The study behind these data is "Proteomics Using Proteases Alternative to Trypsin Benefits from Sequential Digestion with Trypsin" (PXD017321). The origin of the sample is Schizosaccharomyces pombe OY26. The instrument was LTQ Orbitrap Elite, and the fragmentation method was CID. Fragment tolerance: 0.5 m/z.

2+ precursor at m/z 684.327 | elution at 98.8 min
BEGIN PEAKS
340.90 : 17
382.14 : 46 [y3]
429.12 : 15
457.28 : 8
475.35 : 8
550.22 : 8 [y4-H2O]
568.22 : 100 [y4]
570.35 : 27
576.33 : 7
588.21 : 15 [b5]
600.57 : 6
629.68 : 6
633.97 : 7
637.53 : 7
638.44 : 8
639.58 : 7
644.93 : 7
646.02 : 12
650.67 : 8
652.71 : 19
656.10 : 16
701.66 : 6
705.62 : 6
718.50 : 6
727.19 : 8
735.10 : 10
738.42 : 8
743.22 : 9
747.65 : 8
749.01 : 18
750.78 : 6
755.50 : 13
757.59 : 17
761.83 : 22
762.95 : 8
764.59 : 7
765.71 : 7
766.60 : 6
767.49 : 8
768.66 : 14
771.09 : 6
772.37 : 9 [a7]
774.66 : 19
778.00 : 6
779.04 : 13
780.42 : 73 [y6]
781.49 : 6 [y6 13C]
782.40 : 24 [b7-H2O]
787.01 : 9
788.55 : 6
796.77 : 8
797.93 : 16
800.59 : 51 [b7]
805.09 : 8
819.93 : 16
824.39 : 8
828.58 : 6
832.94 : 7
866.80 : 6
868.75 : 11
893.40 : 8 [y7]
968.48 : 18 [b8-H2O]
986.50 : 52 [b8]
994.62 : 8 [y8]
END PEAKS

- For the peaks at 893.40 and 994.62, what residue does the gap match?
  That is a gap of 101.22, so it matches threonine (T) (residue mass 101.05).

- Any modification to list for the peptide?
  Nope.

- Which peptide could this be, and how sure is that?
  {"DEETIVLWPEH": "99%"}

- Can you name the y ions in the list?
  y3, y4, y6, y7 and y8.

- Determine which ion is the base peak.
  m/z 568.22: y4, the last 4 residues (WPEH), charge 1+.

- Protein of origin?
  Actin-related protein 2/3 complex subunit 2 (arc2, O14241), residues 163 to 173.

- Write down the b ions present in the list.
  b5, b7 and b8.